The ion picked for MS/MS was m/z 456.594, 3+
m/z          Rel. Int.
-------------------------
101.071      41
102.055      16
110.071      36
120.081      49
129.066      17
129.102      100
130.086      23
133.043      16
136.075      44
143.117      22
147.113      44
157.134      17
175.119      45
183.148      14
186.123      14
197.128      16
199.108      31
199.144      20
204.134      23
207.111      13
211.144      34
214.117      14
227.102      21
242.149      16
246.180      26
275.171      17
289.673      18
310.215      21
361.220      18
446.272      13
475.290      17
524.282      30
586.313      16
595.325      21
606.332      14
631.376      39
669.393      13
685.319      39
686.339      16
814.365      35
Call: NPGGVVNVGADIKK
Reliability: uncertain, 60%
Not ruled out: nothing close
Peak annotations:
129.10	y(1)-H2O
130.09	y(1)-NH3
147.11	y(1)
524.28	b(6)
631.38	y(6)

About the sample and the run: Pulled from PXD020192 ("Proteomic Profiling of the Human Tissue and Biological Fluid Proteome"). The material is from Homo sapiens. Conditions of this sample: material: medulla oblongata; clinical group: normal. The digest was prepared with trypsin. Measured on Q Exactive HF (HCD).